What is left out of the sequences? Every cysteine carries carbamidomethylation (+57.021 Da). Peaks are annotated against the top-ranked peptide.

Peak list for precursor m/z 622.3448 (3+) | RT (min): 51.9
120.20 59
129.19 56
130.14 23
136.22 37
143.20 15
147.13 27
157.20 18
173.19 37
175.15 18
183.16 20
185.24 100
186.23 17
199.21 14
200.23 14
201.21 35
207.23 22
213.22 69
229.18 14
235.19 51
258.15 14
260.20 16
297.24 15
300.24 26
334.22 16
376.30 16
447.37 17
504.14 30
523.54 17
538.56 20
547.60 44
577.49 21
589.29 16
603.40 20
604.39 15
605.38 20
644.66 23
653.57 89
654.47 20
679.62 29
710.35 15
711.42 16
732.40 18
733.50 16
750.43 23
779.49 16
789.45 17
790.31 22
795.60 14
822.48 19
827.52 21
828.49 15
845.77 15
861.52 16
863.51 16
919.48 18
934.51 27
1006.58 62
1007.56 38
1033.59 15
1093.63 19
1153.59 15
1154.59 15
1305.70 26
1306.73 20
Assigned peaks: 147.13 is y1 +K | 260.20 is y2 +L | 1006.58 is y9 | 504.14 is y9++ | 1093.63 is y10 +S | 547.60 is y10++ | 1305.70 is y12 +PD | 653.57 is y12++ | 710.35 is y13++ +L | 213.22 is b2 +IV | 376.30 is b3 +Y | 447.37 is b4 +A | 129.19 is y1-H2O | 185.24 is a2 | 136.22 is Y immonium | 1007.56 is y9 iso1 | 1306.73 is y12 iso1
Likeliest peptide: IVYALPDSPDANHVLLK 0.99
Calculated mass: 1864.0094 Da | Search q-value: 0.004 | Residues whose order the peaks leave open: I1-V2, P6-D7, P9-L15

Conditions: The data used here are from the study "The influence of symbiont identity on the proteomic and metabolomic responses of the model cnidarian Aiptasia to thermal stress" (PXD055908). Derived from Exaiptasia diaphana. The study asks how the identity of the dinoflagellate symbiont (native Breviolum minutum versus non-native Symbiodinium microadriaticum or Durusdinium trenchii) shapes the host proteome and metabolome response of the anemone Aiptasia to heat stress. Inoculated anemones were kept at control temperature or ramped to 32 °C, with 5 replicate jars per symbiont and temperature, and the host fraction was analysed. Sample details: material: host tissue fraction (symbionts removed). Digestion was done with trypsin. These are HCD spectra acquired on Orbitrap Fusion Lumos. Fragment m/z values are accurate only to about 0.5.